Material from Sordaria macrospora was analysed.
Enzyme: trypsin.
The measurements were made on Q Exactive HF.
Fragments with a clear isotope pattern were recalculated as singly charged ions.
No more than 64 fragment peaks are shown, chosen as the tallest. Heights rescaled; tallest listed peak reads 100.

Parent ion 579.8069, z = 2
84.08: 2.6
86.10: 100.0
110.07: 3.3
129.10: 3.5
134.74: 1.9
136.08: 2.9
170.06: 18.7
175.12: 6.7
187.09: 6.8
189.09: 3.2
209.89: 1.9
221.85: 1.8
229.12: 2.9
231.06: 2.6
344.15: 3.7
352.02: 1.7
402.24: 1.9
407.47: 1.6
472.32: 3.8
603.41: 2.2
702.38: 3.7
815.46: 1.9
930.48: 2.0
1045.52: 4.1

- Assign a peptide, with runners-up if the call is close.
  * IN[Deamidated]DIDDAILR (0.90)

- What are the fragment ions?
  175.12  y1
472.32  y4
702.38  y6
815.46  y7
930.48  y8
1045.52  y9
229.12  b2
344.15  b3
231.06  internal N[Deamidated]D
86.10  imm L/I

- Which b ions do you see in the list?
  b2 and b3.

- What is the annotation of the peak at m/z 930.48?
  The peak at m/z 930.48 is the ion y8, which here means the last 8 residues (DIDDAILR), charge 1+.